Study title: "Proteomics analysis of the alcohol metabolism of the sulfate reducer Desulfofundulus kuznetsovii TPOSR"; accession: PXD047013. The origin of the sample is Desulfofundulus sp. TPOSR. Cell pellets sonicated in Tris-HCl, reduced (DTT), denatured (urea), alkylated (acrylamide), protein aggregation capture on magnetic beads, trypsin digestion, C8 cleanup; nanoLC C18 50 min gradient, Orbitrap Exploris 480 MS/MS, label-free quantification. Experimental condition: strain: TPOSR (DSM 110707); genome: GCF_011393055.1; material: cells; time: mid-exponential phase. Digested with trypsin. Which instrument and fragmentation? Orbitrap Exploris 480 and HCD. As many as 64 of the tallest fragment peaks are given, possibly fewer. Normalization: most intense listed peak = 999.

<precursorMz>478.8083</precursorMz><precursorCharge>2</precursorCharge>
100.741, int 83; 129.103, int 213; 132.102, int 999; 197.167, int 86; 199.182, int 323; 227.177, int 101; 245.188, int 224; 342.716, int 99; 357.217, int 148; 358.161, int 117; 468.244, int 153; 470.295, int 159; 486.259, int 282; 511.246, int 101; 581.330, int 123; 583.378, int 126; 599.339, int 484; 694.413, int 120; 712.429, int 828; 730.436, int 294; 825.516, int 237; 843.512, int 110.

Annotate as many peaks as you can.
132.102 → y_1+
712.429 → b_6+
199.182 → a_2+
730.436 → y_6+
486.259 → int(KDLE)
825.516 → b_7+
245.188 → y_2+
470.295 → b_4+
357.217 → int(LKD)
583.378 → b_5+
694.413 → b_6-H2O+
358.161 → int(DLE)
843.512 → y_7+
227.177 → b_2+

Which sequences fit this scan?
1. LLKDLELL (very strong)

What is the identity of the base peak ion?
The ion observed at m/z 132.102 is y_1+. It represents the last residue (L), charge 1+.